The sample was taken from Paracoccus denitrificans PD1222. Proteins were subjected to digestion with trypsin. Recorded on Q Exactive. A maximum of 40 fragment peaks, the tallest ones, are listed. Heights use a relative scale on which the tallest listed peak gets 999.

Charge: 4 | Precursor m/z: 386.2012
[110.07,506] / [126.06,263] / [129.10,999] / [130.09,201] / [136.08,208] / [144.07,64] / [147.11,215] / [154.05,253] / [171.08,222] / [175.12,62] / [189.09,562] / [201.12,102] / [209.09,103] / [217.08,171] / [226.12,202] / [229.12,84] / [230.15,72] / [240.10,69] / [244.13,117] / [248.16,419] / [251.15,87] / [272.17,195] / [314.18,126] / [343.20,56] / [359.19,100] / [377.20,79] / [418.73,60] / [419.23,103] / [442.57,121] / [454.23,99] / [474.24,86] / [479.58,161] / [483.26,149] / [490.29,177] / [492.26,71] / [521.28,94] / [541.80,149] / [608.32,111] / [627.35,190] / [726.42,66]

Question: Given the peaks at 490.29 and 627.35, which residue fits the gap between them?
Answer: Subtraction gives 137.06, which matches the residue mass of histidine (H) (137.06).

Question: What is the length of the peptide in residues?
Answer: 13 residues.

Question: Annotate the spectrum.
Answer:
ion	m/z
immonium H	110.07
y1-H2O	129.10
y1-NH3	130.09
y1	147.11
a2	189.09
VE-CO internal	201.12
b2	217.08
VE internal	229.12
y2-H2O	230.15
DK internal	244.13
y2	248.16
HL internal	251.15
y5 2+	314.18
DKV internal	343.20
y3-H2O	359.19
y3	377.20
y7-NH3 2+	419.23
y11 3+	442.57
y8-H2O 2+	483.26
y4	490.29
y8 2+	492.26
y9 2+	541.80
y5	627.35
y6	726.42

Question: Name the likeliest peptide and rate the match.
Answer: SEDKVEQVHLETK
Estimated confidence: near certain

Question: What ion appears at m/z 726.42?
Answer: m/z 726.42, ion y6, the last 6 residues (VHLETK), charge 1+.